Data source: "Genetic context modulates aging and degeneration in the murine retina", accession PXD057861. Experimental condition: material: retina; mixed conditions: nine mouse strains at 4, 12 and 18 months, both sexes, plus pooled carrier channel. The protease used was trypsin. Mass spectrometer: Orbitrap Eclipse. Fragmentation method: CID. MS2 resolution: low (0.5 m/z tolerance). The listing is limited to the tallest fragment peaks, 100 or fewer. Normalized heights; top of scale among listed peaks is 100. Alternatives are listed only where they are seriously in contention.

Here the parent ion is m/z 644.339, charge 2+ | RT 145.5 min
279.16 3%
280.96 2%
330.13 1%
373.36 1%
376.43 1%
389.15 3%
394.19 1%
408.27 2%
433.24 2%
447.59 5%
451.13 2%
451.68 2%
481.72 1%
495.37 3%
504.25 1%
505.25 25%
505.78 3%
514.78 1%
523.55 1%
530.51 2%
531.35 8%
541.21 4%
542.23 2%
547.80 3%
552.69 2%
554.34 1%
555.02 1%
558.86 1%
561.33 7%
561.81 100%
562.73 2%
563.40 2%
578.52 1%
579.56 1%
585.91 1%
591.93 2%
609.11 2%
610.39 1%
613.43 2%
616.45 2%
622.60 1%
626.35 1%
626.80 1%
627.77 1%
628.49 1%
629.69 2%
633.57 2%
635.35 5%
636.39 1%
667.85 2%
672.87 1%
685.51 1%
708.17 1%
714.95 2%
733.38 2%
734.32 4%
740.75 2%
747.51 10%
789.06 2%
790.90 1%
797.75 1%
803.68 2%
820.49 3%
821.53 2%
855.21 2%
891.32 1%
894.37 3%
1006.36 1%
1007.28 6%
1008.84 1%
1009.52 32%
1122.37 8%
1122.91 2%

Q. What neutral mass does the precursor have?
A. From (m/z − 1.00728) × 2 we get 1286.663 Da.

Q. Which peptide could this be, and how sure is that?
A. (+304.21)-QQWFDLF, probability 0.99

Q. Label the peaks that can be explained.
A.
mz,ion
279.16,y2
433.24,b1
541.21,y4
561.33,b2
635.35,p-18(2+)
747.51,b3
894.37,b4
1009.52,b5

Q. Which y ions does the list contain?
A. y2 and y4.

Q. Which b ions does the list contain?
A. b1, b2, b3, b4 and b5.

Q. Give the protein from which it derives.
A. Cullin-5 (Cul5, Q9D5V5), residues 38 to 44.

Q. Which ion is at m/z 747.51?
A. That's b3 at m/z 747.51, in other words the first 3 residues (QQW), charge 1+.